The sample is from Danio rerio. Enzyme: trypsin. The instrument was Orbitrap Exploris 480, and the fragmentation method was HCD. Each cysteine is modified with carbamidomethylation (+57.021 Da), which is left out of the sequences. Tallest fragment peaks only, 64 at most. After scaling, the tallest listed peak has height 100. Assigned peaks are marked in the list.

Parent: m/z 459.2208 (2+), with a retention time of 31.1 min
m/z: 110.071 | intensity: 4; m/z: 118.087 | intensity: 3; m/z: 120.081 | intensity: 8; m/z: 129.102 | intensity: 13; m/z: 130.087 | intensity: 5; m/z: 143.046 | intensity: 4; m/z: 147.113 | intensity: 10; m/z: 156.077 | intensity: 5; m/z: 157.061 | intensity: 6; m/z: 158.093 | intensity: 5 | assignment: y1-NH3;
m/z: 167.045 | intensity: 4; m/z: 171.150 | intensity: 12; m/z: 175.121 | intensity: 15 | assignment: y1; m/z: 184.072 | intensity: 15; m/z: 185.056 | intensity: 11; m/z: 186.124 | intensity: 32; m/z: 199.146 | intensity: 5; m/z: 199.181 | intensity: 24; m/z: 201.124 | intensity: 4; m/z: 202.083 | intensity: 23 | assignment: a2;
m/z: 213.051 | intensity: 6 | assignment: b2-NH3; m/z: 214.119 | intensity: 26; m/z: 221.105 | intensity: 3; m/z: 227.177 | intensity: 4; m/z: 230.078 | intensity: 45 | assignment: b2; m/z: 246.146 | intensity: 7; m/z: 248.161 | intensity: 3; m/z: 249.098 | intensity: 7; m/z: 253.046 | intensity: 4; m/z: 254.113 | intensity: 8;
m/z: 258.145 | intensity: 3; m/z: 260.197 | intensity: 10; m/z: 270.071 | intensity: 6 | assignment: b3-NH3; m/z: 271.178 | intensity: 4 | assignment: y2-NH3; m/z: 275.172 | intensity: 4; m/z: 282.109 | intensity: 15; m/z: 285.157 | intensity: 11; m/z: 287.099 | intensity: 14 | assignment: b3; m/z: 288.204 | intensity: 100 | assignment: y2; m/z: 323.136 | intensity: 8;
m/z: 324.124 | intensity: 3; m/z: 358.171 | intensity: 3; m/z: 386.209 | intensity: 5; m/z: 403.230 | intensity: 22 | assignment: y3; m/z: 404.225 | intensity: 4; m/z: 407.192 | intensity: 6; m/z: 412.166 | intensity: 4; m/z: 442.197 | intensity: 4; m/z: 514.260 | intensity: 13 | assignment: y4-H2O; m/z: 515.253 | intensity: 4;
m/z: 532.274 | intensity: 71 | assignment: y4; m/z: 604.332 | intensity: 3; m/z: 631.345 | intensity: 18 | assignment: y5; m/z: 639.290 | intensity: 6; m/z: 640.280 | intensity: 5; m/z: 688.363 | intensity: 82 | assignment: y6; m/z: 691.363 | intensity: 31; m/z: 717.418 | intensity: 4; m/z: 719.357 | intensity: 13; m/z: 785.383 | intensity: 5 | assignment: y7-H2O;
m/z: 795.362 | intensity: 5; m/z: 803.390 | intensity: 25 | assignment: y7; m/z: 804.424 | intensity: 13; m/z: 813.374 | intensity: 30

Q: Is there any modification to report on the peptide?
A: None.

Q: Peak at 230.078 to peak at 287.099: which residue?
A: The match is glycine (G): gap 57.021, residue mass 57.021.

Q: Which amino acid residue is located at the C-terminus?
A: R, arginine.

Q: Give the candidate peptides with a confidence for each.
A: NDGVEDLR
Posterior probability: 0.99

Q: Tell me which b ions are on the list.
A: b2 and b3.

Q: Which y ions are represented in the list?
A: y1, y2, y3, y4, y5, y6 and y7.

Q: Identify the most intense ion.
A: The signal at m/z 288.204 is annotated y2: the last 2 residues (LR), charge 1+.

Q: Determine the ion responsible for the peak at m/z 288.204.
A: m/z 288.204, ion y2, the last 2 residues (LR), charge 1+.